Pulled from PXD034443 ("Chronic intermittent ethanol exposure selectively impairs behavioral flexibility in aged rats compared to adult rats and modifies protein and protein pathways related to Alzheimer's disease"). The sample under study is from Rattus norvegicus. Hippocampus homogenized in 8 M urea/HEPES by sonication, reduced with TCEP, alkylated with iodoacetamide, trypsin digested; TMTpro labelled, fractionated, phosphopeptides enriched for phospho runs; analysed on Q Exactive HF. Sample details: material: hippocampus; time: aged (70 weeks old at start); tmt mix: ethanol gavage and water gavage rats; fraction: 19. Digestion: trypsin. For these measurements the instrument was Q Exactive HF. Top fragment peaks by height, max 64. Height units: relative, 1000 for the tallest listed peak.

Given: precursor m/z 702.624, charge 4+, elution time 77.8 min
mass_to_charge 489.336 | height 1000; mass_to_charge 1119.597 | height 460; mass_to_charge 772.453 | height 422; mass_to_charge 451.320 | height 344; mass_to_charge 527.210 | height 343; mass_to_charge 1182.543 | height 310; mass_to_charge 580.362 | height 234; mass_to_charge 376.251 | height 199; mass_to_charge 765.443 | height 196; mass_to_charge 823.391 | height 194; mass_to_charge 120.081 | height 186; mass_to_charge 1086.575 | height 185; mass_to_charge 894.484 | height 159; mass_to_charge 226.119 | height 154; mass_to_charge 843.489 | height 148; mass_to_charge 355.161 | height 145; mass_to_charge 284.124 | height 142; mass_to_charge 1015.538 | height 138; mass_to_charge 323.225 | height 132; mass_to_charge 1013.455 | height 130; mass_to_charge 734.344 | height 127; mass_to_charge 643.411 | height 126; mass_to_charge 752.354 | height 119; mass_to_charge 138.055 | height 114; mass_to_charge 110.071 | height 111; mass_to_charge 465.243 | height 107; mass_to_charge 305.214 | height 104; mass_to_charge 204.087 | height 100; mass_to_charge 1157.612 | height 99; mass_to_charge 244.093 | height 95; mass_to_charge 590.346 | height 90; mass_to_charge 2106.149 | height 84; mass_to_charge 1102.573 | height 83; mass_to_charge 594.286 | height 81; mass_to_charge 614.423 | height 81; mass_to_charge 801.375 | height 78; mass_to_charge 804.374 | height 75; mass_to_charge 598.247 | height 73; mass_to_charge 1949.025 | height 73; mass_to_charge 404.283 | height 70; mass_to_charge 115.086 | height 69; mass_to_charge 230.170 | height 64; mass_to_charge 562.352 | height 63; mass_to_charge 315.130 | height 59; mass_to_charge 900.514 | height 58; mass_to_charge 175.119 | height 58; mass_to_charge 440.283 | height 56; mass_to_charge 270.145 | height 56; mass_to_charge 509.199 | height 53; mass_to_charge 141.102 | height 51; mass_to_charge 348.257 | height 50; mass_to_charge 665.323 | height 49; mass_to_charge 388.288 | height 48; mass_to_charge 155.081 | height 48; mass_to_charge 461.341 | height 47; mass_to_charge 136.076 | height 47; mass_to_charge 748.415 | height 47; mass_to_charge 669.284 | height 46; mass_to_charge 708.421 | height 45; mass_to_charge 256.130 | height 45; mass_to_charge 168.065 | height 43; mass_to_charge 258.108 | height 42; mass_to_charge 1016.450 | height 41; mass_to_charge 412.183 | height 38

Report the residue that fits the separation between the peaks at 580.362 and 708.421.
The step is 128.059; glutamine (Q) has residue mass 128.059 and matches it.

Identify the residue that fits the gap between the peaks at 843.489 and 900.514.
Delta = 57.025; match: glycine (G) (residue mass 57.021).

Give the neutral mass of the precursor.
Result 2806.467 Da; calc: (m/z − 1.00728) × 4.

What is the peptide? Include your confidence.
- (+304.21)-AIPGEAGDAAMLSSLPQEGQEK(+304.21)	confident

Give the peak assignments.
155.081	internal PG
226.119	internal PQ
244.093	internal AGD
258.108	internal QE
284.124	internal PGE
305.214	intact tag
315.130	internal QEG
348.257	a1
355.161	internal PQE
376.251	b1
412.183	internal PQEG
451.320	y1
461.341	a2
489.336	b2
527.210	internal PGEAGD
562.352	y2-H2O
580.362	y2
643.411	b4
669.284	internal PQEGQE
708.421	y3
748.415	y4-NH3
765.443	y4
772.453	b5
843.489	b6
894.484	y5
900.514	b7
1015.538	b8
1086.575	b9
1102.573	y7-NH3
1119.597	y7
1157.612	b10

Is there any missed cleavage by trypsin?
No missed sites.

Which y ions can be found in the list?
y1, y2, y3, y4, y5 and y7.

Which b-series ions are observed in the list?
b1, b2, b4, b5, b6, b7, b8, b9 and b10.

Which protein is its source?
Regulator of microtubule dynamics protein 3 (Rmdn3, Q66H15), residues 68 to 89.